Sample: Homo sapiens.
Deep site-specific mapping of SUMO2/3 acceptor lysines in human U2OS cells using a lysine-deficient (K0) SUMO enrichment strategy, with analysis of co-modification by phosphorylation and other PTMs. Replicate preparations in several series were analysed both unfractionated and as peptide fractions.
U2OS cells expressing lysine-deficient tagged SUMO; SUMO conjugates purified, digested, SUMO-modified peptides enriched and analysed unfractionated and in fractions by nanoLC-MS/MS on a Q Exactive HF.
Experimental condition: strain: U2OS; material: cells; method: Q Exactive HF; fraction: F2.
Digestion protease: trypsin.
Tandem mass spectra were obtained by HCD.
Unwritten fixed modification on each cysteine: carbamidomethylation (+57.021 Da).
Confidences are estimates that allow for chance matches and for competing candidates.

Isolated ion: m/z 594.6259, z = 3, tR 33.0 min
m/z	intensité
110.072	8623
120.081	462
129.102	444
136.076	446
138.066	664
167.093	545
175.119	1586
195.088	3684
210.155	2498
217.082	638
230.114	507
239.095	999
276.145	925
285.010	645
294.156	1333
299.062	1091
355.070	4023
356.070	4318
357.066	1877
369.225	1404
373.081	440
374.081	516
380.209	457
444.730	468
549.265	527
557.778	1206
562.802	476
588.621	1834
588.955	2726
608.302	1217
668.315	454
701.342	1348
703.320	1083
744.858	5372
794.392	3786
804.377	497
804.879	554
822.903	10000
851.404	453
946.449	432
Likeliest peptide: HGVSWTPEEVEEARR (almost certain)
Modified residues: none
Elemental formula: C76H116N24O26
Cleavages seen: 9 of 14
Source protein: Zinc fingers and homeoboxes protein 1 (ZHX1, Q9UKY1)
Peak labels:
110.072  imm H
167.093  a2
175.119  y1
195.088  b2
276.145  b3-H2O
294.156  b3
380.209  y6++
444.730  y7++
557.778  y9++
588.621  precursor-H2O+++
588.955  precursor-H2O+++ iso1
608.302  y10++
668.315  b6
701.342  y11++
744.858  y12++
794.392  y13++
804.377  b14++
804.879  b14++ iso1
822.903  y14++